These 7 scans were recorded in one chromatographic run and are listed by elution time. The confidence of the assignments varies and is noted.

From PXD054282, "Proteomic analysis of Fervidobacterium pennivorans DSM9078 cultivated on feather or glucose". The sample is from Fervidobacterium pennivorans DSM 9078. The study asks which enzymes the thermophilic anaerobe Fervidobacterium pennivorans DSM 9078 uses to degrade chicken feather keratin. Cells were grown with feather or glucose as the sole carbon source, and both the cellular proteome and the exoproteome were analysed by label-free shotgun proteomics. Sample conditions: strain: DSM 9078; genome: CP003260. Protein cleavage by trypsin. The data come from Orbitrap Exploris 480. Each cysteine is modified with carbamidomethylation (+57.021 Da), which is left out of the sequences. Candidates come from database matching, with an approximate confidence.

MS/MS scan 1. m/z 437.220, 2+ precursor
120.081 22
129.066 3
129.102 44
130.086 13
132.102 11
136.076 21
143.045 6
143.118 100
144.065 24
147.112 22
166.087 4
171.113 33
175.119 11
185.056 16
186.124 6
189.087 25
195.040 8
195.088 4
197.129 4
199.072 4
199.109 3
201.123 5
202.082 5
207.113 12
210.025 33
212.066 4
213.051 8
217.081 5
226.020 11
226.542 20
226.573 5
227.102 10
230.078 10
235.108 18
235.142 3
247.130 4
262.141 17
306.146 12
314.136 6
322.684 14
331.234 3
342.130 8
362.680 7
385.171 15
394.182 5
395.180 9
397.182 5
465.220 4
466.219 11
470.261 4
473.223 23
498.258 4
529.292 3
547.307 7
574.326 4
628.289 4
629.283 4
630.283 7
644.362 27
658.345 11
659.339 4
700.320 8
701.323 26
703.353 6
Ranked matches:
1. DNPTDAIK - moderate, 65%
Neutral mass: 872.425 Da
Annotation: 147.112 [y_1], 331.234 [y_3], 547.307 [y_5], 644.362 [y_6], 322.684 [y_6++], 230.078 [b_2], 129.102 [y_1-H2O], 130.086 [y_1-NH3], 529.292 [y_5-H2O], 212.066 [b_2-H2O], 213.051 [b_2-NH3], 202.082 [a_2]

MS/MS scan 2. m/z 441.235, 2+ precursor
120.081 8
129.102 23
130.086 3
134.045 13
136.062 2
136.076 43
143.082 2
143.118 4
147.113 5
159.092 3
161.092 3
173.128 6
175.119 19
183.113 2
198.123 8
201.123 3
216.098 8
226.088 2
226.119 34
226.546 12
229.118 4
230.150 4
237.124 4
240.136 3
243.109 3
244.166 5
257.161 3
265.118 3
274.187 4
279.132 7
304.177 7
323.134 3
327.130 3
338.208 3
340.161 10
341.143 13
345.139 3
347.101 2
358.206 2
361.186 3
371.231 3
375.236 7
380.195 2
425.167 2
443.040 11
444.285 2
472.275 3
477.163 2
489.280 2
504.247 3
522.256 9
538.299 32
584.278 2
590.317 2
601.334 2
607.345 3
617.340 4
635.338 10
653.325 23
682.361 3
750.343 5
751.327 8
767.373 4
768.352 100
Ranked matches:
1. INDYTVR picked at isotope +1 - strong, 85%
Neutral mass: 880.455 Da (M+1 peak)
Annotation: 175.119 [y_1], 274.187 [y_2], 375.236 [y_3], 538.299 [y_4], 653.325 [y_5], 767.373 [y_6], 257.161 [y_2-NH3], 358.206 [y_3-NH3], 750.343 [y_6-NH3], 136.076 [imm. Y]

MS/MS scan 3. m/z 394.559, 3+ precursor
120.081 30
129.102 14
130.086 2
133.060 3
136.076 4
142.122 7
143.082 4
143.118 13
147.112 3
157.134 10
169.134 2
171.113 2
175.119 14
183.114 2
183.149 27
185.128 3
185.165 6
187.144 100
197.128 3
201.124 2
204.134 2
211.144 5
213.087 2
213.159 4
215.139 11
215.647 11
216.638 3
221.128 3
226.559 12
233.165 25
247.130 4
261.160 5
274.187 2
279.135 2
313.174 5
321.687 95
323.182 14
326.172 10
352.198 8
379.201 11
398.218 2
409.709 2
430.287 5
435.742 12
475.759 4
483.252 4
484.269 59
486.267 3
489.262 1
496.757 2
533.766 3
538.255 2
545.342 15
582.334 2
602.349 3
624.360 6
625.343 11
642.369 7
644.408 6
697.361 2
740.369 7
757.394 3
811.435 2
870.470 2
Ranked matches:
1. TIPIDPDRVR - very strong, 99%
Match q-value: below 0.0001
Protein match: GLUG motif-containing protein (Ferpe_1998, H9UEV3)
Location: 221-230
Neutral mass: 1180.655 Da
Annotation: 175.119 [y_1], 274.187 [y_2], 430.287 [y_3], 215.647 [y_3++], 642.369 [y_5], 321.687 [y_5++], 757.394 [y_6], 379.201 [y_6++], 870.470 [y_7], 435.742 [y_7++], 484.269 [y_8++], 323.182 [y_8+++], 215.139 [b_2], 624.360 [y_5-H2O], 625.343 [y_5-NH3], 313.174 [y_5-NH3++], 740.369 [y_6-NH3], 475.759 [y_8-NH3++], 197.128 [b_2-H2O], 187.144 [a_2], 183.149 [internal IP-CO], 211.144 [internal IP], 213.087 [internal DP], 326.172 [internal PID]

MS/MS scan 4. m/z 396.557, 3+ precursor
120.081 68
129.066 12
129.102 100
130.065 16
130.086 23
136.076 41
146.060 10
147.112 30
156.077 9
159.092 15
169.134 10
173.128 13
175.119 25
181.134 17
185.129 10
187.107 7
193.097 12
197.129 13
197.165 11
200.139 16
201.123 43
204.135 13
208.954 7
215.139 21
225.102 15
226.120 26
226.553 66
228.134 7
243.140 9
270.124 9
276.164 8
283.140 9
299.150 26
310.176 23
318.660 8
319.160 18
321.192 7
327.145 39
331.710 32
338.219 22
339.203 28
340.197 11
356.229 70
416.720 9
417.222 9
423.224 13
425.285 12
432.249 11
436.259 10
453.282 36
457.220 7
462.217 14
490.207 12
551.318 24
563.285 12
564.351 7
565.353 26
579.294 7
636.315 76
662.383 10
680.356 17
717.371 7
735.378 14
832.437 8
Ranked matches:
1. KNLPVGT(-h2o)WYK - strong, 85%
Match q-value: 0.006
Protein match: ABC-type dipeptide transport system, periplasmic component (Ferpe_0409, H9UAK6)
Location: 266-275
Neutral mass: 1186.649 Da
Annotation: 147.112 [y_1], 310.176 [y_2], 579.294 [y_4], 636.315 [y_5], 318.660 [y_5++], 735.378 [y_6], 832.437 [y_7], 416.720 [y_7++], 356.229 [b_3], 453.282 [b_4], 129.102 [y_1-H2O], 130.086 [y_1-NH3], 717.371 [y_6-H2O], 226.120 [b_2-NH3], 338.219 [b_3-H2O], 339.203 [b_3-NH3], 436.259 [b_4-NH3], 425.285 [a_4], 327.145 [internal GT(-h2o)W], 490.207 [internal GT(-h2o)WY], 136.076 [imm. Y], 159.092 [imm. W], 417.222 [y_7++ 13C]

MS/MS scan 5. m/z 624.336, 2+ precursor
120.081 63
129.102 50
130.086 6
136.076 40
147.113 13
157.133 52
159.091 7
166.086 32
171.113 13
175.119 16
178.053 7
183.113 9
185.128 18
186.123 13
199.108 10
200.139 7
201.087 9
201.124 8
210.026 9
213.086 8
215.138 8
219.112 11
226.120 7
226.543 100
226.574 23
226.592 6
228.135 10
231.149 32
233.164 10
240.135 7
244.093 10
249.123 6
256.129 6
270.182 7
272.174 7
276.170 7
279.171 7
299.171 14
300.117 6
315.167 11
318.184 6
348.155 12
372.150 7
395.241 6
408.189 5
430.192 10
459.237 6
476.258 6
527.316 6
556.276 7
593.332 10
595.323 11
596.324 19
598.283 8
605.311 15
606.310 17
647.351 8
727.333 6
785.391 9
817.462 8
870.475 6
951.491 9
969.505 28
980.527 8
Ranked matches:
1. ALNEQVGKEIF - very strong, 99%
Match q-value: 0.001
Protein match: Ferritin (Ferpe_0764, H9UBI8)
Location: 8-18
Neutral mass: 1246.657 Da
Annotation: 166.086 [y_1], 279.171 [y_2], 593.332 [y_5], 185.128 [b_2], 299.171 [b_3], 556.276 [b_5], 969.505 [b_9], 951.491 [b_9-H2O], 157.133 [a_2], 315.167 [internal GKE], 372.150 [internal NEQ], 120.081 [imm. F]

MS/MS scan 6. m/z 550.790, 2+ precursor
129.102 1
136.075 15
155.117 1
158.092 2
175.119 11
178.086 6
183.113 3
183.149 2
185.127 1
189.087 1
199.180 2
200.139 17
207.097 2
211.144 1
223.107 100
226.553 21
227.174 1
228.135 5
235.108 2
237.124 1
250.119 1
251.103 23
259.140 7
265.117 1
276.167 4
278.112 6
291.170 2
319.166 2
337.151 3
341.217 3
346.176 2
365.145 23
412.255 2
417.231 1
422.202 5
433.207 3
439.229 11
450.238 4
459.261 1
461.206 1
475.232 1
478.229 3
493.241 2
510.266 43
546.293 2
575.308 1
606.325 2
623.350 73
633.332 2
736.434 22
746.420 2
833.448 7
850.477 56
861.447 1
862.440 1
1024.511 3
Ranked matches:
1. SYNILAYTR - very strong, 99%
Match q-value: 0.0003
Protein match: Uncharacterized protein (Ferpe_1343, H9UD27)
Location: 529-537
Neutral mass: 1099.565 Da
Annotation: 175.119 [y_1], 276.167 [y_2], 439.229 [y_3], 510.266 [y_4], 623.350 [y_5], 736.434 [y_6], 850.477 [y_7], 251.103 [b_2], 365.145 [b_3], 478.229 [b_4], 158.092 [y_1-NH3], 259.140 [y_2-NH3], 422.202 [y_3-NH3], 493.241 [y_4-NH3], 606.325 [y_5-NH3], 833.448 [y_7-NH3], 417.231 [y_7-NH3++], 461.206 [b_4-NH3], 223.107 [a_2], 337.151 [a_3], 185.127 [internal LA], 199.180 [internal IL-CO], 200.139 [internal NI-CO], 227.174 [internal IL], 228.135 [internal NI], 235.108 [internal AY], 237.124 [internal YT-CO], 250.119 [internal YN-CO], 265.117 [internal YT], 278.112 [internal YN], 341.217 [internal NIL], 412.255 [internal NILA], 136.075 [imm. Y]

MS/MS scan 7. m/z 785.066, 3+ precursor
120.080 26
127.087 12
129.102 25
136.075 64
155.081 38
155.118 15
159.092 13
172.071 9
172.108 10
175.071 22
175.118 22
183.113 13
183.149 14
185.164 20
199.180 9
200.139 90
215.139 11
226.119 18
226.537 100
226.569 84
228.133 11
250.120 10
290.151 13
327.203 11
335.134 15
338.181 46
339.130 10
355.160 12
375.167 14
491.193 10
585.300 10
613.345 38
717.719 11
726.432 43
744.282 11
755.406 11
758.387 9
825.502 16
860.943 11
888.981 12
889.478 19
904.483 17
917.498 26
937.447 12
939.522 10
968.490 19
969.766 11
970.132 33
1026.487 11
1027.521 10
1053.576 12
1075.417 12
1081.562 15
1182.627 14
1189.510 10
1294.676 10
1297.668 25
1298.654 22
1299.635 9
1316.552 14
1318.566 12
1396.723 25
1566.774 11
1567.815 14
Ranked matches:
1. DSPGYGPLGLVDENNVIYFRK - very strong, 99%
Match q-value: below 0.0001
Protein match: L-asparaginase/GlutRNAGln amidotransferase subunit D (Ferpe_1903, H9UEK9)
Location: 180-200
Neutral mass: 2352.176 Da
Annotation: 613.345 [y_4], 726.432 [y_5], 825.502 [y_6], 1053.576 [y_8], 1182.627 [y_9], 1297.668 [y_10], 1396.723 [y_11], 755.406 [y_12++], 888.981 [y_15++], 917.498 [y_16++], 1027.521 [y_18++], 129.102 [y_1-H2O], 339.130 [b_4-H2O], 175.071 [a_2], 327.203 [internal NVI], 375.167 [internal PGYG], 585.300 [internal PGYGPL], 120.080 [imm. F], 136.075 [imm. Y], 889.478 [y_15++ 13C]